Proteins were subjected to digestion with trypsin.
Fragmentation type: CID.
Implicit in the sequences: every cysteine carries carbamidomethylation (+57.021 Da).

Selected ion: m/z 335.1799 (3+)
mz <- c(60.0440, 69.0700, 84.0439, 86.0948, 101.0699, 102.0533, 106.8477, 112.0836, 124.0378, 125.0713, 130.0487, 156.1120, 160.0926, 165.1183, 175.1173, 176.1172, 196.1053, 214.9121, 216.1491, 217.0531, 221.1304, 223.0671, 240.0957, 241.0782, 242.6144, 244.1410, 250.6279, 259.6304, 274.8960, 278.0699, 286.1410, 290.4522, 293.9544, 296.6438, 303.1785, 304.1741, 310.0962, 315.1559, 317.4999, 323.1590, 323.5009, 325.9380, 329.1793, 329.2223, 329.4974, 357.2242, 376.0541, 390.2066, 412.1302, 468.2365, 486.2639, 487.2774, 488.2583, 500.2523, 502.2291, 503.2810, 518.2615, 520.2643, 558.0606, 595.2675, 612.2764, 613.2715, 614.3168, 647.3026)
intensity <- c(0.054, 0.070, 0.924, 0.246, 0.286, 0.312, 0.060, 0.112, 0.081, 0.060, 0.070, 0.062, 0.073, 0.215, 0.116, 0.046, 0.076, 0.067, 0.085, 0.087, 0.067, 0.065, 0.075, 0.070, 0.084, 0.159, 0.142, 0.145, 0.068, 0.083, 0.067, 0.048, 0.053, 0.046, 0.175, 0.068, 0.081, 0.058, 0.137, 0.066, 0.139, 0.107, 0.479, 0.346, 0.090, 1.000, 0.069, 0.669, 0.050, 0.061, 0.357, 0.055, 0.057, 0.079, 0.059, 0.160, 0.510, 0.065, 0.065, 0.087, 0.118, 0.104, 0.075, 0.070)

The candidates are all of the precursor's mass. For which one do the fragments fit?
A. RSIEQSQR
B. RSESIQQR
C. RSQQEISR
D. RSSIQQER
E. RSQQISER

RSIEQSQR, labeled A.

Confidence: 0.99
Peak assignments:
  175.1173 y1
  303.1785 y2
  390.2066 y3
  518.2615 y4
  647.3026 y5
  244.1410 b2
  357.2242 b3
  486.2639 b4
  614.3168 b5
  500.2523 y4-H2O
  250.6279 y4-H2O++
  315.1559 y5-H2O++
  216.1491 a2
  329.2223 a3
  329.1793 p-H2O+++
  329.4974 p-NH3+++
  60.0440 immonium S
  84.0439 immonium E-H2O
  86.0948 immonium L/I
  101.0699 immonium Q
  102.0533 immonium E